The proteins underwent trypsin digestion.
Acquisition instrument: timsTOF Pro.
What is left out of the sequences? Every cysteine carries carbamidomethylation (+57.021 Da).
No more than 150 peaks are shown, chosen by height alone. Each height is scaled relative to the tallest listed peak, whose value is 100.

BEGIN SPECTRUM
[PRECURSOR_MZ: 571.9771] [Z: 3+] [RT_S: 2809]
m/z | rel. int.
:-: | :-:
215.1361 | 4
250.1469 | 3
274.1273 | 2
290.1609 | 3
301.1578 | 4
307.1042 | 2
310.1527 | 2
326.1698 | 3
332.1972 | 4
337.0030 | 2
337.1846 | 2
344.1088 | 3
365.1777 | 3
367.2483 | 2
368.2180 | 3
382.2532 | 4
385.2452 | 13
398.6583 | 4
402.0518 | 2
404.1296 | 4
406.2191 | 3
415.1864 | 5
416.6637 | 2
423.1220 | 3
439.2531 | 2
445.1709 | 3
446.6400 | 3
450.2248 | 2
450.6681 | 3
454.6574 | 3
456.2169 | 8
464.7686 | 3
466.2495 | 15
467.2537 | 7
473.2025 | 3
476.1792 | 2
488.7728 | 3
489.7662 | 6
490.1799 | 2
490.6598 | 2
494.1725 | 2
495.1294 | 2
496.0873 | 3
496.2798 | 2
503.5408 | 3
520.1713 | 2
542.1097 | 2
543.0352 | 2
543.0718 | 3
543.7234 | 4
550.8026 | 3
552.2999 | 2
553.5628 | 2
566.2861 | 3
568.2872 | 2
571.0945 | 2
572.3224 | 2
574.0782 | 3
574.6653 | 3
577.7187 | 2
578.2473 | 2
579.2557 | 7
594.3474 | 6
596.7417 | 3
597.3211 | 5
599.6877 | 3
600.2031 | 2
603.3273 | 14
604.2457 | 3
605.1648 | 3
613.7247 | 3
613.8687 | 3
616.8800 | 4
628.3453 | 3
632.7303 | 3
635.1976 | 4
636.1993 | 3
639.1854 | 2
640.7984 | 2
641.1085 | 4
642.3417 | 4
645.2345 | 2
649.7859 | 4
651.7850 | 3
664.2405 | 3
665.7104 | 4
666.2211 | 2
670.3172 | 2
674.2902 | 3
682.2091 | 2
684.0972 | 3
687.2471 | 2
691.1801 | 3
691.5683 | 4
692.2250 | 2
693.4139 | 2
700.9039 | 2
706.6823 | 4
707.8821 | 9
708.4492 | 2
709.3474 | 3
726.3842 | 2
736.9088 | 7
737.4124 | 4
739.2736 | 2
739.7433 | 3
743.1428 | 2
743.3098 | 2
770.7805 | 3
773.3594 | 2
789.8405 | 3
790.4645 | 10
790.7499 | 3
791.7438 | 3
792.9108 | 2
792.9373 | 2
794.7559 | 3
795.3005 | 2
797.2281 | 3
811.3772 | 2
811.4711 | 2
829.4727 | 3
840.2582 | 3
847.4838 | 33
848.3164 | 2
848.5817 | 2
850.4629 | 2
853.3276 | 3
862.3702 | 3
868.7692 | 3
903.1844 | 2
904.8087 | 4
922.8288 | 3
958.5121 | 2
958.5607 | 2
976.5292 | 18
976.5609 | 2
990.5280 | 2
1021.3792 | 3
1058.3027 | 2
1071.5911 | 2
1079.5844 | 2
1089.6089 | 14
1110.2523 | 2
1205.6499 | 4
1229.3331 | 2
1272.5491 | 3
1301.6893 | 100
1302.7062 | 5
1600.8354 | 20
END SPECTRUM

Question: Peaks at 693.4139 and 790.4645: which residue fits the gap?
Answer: The difference is 97.0506, which corresponds to proline (P), residue mass 97.0528.

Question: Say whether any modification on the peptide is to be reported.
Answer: No, nothing to report.

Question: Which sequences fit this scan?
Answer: IEGLPDIEGPVKPGHR
Match confidence: very strong, 99%

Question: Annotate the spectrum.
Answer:
466.25,y4
594.35,y5
693.41,y6
790.46,y7
847.48,y8
976.53,y9
488.77,y9^2+
1089.61,y10
1301.69,y12
707.88,y13^2+
1600.84,y15
958.51,y9-H2O
1071.59,y10-H2O
642.34,y12-H2O^2+
215.14,a2
326.17,int. LPD
439.25,int. LPDI
467.25,y4 M+1

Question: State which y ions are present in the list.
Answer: y4, y5, y6, y7, y8, y9, y10, y12, y13 and y15.

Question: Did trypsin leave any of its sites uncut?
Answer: Missed cleavages: none.

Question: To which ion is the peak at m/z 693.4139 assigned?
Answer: Peak at m/z 693.4139, assigned y6: the last 6 residues (VKPGHR), charge 1+.

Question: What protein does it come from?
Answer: Complement factor H like 4 isoform X1 (cfhl4, A0A9R0ANA8, Cyprinus carpio), residues 225 to 240; number of other genes with the same peptide: 6.